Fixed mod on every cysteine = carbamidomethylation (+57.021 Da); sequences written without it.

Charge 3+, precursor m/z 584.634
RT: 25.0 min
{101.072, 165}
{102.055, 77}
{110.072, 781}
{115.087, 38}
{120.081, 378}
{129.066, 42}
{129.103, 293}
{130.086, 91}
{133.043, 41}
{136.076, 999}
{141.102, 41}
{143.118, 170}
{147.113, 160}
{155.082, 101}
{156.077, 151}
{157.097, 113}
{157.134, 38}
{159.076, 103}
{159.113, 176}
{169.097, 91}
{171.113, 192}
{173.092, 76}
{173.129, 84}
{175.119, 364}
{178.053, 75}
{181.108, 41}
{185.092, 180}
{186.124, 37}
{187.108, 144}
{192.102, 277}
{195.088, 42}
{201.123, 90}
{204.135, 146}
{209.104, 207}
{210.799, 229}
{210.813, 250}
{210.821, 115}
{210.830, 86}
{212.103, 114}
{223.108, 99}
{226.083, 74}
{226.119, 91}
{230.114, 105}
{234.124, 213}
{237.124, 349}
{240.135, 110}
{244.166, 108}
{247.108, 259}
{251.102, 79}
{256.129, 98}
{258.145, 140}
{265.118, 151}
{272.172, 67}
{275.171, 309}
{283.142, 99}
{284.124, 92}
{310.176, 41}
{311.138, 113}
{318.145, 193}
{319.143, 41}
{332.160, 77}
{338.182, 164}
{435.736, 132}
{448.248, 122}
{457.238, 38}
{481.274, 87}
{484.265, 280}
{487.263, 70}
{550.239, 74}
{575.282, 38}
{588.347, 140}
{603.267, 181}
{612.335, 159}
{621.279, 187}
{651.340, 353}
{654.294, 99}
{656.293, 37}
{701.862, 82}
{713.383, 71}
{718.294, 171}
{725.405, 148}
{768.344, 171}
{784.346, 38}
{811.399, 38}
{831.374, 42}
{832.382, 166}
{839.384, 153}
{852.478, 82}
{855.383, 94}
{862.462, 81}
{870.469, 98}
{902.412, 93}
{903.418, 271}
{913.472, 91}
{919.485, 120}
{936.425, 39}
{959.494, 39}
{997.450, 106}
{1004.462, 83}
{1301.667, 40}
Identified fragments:
mz,ion
136.076,Imm-Y
110.072,Imm-H
175.119,y1
651.340,y12++
159.113,a2
101.072,Imm-Q
725.405,y6
187.108,b2
588.347,y5
919.485,y8
256.129,int. TPG
284.124,int. PGE
169.097,b2-H2O
701.862,y13++
862.462,y7
332.160,b3-H2O
102.055,Imm-E
1301.667,y12
Peptide call: VSYTPGEVGHHSVQVR - 99%
Chemical formula: C76H118N24O24
Explained intensity: 28%
Backbone bonds with an ion: 8 of 15
Measured neutral mass: 1750.880 Da

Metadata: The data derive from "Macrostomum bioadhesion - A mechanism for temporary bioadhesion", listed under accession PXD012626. Organism: Macrostomum lignano. Sample details: strain: DV1; material: tail tissue; extract: deglycosylated. Enzyme: trypsin. Fragmentation by HCD; spectra measured on Q Exactive.